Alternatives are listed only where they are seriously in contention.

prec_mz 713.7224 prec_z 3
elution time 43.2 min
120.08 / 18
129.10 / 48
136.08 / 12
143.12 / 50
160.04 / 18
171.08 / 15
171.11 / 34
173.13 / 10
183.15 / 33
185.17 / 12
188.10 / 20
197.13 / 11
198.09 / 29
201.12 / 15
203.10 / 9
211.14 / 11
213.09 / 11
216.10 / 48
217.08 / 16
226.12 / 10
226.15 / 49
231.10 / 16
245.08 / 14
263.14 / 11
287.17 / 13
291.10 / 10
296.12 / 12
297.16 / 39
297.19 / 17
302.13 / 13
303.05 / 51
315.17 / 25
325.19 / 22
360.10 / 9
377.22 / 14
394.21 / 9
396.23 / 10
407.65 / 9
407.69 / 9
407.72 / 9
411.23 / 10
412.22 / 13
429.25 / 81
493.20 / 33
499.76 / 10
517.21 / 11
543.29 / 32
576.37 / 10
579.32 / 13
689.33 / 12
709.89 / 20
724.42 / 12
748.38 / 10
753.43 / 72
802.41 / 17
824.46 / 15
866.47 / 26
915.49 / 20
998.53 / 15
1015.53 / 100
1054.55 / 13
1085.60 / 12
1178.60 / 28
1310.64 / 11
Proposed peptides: {"VAPEEHPVLLTEAPLNPKAN": "fairly confident"}
Mods: none
Elemental formula: C96H155N25O30
Monoisotopic mass: 2138.1372 Da
Share of listed intensity explained: 34%
Backbone bonds with an ion: 6 of 19
Measured neutral mass: 2138.145 Da
Order not shown by the fragments: V1-A2, P3-L10, T11-E12, P14-L15, P17-N20
Peak labels:
120.08 / 18 <unassigned>
129.10 / 48 <unassigned>
136.08 / 12 <unassigned>
143.12 / 50 <a2>
160.04 / 18 <unassigned>
171.08 / 15 <unassigned>
171.11 / 34 <b2>
173.13 / 10 <unassigned>
183.15 / 33 <unassigned>
185.17 / 12 <unassigned>
188.10 / 20 <unassigned>
197.13 / 11 <unassigned>
198.09 / 29 <unassigned>
201.12 / 15 <unassigned>
203.10 / 9 <unassigned>
211.14 / 11 <unassigned>
213.09 / 11 <unassigned>
216.10 / 48 <unassigned>
217.08 / 16 <unassigned>
226.12 / 10 <unassigned>
226.15 / 49 <unassigned>
231.10 / 16 <unassigned>
245.08 / 14 <unassigned>
263.14 / 11 <unassigned>
287.17 / 13 <unassigned>
291.10 / 10 <unassigned>
296.12 / 12 <unassigned>
297.16 / 39 <unassigned>
297.19 / 17 <PKA internal>
302.13 / 13 <TEA internal>
303.05 / 51 <unassigned>
315.17 / 25 <y3-17>
325.19 / 22 <PLN internal>
360.10 / 9 <unassigned>
377.22 / 14 <y7^2+>
394.21 / 9 <unassigned>
396.23 / 10 <APLN internal>
407.65 / 9 <unassigned>
407.69 / 9 <unassigned>
407.72 / 9 <unassigned>
411.23 / 10 <y4-18>
412.22 / 13 <y4-17>
429.25 / 81 <y4>
493.20 / 33 <PEEH internal>
499.76 / 10 <unassigned>
517.21 / 11 <unassigned>
543.29 / 32 <y5>
576.37 / 10 <unassigned>
579.32 / 13 <unassigned>
689.33 / 12 <PEEHPV internal>
709.89 / 20 <unassigned>
724.42 / 12 <unassigned>
748.38 / 10 <unassigned>
753.43 / 72 <y7>
802.41 / 17 <unassigned>
824.46 / 15 <y8>
866.47 / 26 <unassigned>
915.49 / 20 <unassigned>
998.53 / 15 <unassigned>
1015.53 / 100 <unassigned>
1054.55 / 13 <y10>
1085.60 / 12 <b10>
1178.60 / 28 <unassigned>
1310.64 / 11 <unassigned>

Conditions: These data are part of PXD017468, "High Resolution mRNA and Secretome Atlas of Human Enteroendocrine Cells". The sample was sourced from Homo sapiens. Sample conditions: material: organoid conditioned medium; treatment: forskolin; dose: 10 µM; time: 24 h secretion after 5 days differentiation; extract: 10 kDa filtrate, endogenous peptides. Protease for the digest: trypsin. Fragmentation was carried out by HCD, with Q Exactive HF as the instrument.